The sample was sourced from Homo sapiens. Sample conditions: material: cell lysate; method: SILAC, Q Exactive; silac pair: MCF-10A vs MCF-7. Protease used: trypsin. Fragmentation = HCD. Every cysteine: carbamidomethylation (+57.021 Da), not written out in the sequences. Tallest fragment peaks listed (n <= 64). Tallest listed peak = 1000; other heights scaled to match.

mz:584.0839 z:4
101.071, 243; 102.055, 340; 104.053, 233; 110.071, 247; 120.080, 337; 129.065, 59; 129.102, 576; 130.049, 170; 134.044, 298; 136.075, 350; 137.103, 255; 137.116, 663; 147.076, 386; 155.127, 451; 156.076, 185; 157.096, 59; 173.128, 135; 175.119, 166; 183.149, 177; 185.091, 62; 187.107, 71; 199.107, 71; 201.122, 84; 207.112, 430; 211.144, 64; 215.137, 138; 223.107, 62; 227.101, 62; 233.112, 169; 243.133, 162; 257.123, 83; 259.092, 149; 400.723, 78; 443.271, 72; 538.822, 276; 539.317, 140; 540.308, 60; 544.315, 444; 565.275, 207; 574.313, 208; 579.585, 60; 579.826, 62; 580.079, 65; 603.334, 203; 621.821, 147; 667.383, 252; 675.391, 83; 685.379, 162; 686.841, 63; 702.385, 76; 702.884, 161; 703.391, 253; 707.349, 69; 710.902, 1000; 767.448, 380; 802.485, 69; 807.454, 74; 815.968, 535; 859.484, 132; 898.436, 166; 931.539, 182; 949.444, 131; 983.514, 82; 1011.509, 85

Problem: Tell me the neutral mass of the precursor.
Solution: With 1.00728 as the proton mass, (m/z − 1.00728) × 4 = 2332.306 Da.

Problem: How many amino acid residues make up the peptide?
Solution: It contains 19 residues.

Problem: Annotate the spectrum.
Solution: y1 175.119; y6 807.454; y8²⁺ 538.822; y9²⁺ 603.334; y10²⁺ 667.383; y11²⁺ 710.902; y12²⁺ 767.448; y13²⁺ 815.968; y13³⁺ 544.315; y14²⁺ 859.484; b6 703.391; b7²⁺ 400.723; y11-NH3²⁺ 702.385; b6-H2O 685.379; a6 675.391; p-H2O⁴⁺ 579.585; p-NH3⁴⁺ 579.826; immonium Q 101.071; immonium E 102.055; immonium M 104.053; immonium Y 136.075; p-NH3⁴⁺+i 580.079

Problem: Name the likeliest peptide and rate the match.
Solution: RKIMSSPLSKELRQKYNVR
P(correct): 99%

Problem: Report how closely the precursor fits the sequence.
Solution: The calculated m/z is 584.0863, so the error is -4.1 ppm.

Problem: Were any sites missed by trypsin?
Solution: 5 missed, following R1, K2, K10, R13 and K15.

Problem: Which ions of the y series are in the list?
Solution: y1, y6, y8, y9, y10, y11, y12, y13 and y14.

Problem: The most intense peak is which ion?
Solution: Ion y11²⁺ is the peak at m/z 710.902: the last 11 residues (SKELRQKYNVR), charge 2+.